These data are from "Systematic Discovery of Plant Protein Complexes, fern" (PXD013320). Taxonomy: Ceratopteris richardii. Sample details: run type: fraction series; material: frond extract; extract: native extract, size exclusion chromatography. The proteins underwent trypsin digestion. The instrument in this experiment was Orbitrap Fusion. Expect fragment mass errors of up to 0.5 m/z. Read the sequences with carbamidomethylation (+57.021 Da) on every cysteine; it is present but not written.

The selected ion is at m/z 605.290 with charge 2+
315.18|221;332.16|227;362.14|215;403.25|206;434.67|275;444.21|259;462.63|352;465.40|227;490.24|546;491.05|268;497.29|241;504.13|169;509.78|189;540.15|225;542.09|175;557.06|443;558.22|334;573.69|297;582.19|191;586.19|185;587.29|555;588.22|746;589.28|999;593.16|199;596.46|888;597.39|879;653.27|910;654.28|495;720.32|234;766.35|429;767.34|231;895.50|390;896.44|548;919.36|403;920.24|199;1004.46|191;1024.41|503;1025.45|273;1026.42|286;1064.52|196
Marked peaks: 315.18: b3 or y3-NH3, 332.16: y3, 403.25: y4, 444.21: b4, 490.24: y5, 540.15: b5-NH3, 596.46: parent-H2O²⁺, 653.27: y6, 654.28: y6 M+1, 720.32: b6, 766.35: y7, 767.34: y7 M+1, 895.50: y8, 1024.41: y9, 1025.45: y9 M+1
Shortlist:
1) NAEELYSANAK (prob. 99%)
PTMs: none | Elemental formula: C51H80N14O20 | Matched intensity: 41% | Protein: Histidine kinase/HSP90-like ATPase domain-containing protein (KP509_31G021500, A0A8T2QW36) | Residues whose order the peaks leave open: N1-A2, N9-K11